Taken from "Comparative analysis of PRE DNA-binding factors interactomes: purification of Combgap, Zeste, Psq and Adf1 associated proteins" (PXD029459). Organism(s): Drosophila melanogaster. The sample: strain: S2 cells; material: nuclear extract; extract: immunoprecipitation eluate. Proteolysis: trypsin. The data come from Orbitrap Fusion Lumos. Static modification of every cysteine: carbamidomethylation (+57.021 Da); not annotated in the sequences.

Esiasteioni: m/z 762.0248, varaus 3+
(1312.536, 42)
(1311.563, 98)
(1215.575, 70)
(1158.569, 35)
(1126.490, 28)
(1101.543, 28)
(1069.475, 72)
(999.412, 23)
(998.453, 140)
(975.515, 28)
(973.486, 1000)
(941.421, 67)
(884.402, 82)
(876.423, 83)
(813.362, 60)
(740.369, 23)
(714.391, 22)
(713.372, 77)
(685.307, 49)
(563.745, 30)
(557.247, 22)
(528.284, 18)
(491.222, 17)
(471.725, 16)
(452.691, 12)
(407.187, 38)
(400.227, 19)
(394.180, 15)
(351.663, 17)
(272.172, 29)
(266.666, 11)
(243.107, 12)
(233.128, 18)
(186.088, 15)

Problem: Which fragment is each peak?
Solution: 272.172 y2 +PR; 400.227 y3 +Q; 528.284 y4 +Q; 713.372 y6 +GQ; 876.423 y7 +Y; 973.486 y8 +P; 1101.543 y10 +GA; 1158.569 y11 +G; 1215.575 y12 +G; 394.180 b3 +HQQ; 557.247 b4 +Y; 685.307 b5 +Q; 813.362 b6 +Q; 407.187 b6^2; 884.402 b7 +A; 941.421 b8 +G; 998.453 b9 +G; 1069.475 b10 +A; 1126.490 b11 +G; 563.745 b11^2; 1311.563 b14 +GGA; 491.222 b9-NH3^2; 186.088 int GQ; 243.107 int GGAG

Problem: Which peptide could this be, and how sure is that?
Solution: HQQYQQAGGAGGGAPYGQQQPR (prob. 99%)

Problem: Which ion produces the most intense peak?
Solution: You are looking at y8 at m/z 973.486, which corresponds to the last 8 residues (PYGQQQPR), charge 1+.

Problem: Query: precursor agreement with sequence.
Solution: The m/z calculates to 762.0249, so the error is -0.2 ppm.

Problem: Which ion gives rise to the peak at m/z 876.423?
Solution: The peak at m/z 876.423 is assigned to y7, which represents the last 7 residues (YGQQQPR), charge 1+.